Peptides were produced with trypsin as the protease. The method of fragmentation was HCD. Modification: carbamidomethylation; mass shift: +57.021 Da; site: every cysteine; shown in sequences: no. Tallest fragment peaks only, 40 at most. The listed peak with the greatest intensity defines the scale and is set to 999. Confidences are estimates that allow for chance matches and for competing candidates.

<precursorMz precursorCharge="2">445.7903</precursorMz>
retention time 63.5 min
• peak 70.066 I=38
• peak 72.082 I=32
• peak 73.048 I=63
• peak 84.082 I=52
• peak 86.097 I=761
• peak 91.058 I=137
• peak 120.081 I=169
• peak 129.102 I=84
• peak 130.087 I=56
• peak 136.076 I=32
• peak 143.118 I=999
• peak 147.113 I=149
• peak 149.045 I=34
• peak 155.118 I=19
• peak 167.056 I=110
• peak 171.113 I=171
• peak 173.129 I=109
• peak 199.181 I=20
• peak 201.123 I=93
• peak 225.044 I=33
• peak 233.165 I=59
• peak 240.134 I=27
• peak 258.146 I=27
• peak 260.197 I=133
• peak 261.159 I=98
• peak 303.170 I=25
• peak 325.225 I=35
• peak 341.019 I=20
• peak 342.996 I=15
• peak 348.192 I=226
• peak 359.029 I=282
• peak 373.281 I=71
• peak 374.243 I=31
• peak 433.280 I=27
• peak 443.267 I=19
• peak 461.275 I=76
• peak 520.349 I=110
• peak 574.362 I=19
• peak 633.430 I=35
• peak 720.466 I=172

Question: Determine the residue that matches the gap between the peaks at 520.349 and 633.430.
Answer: With a residue mass of 113.084, leucine or isoleucine (L/I) matches the gap of 113.081.

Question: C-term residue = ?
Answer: The residue is lysine (K).

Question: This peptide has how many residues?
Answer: 8 residues in total.

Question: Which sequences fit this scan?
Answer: {"GLSLFLLK": "99%"}

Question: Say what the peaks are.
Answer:
| m/z | ion |
|---|---|
| 147.11 | y1 |
| 260.20 | y2 |
| 373.28 | y3 |
| 520.35 | y4 |
| 633.43 | y5 |
| 720.47 | y6 |
| 171.11 | b2 |
| 258.15 | b3 |
| 129.10 | y1-18 |
| 130.09 | y1-17 |
| 240.13 | b3-18 |
| 143.12 | a2 |
| 173.13 | int(LS-28) |
| 201.12 | int(LS) |
| 233.17 | int(LF-28) |
| 261.16 | int(LF) |
| 348.19 | int(SLF) |
| 374.24 | int(LFL) |
| 461.28 | int(LSLF) |
| 84.08 | imm K-17 |
| 86.10 | imm L/I |
| 120.08 | imm F |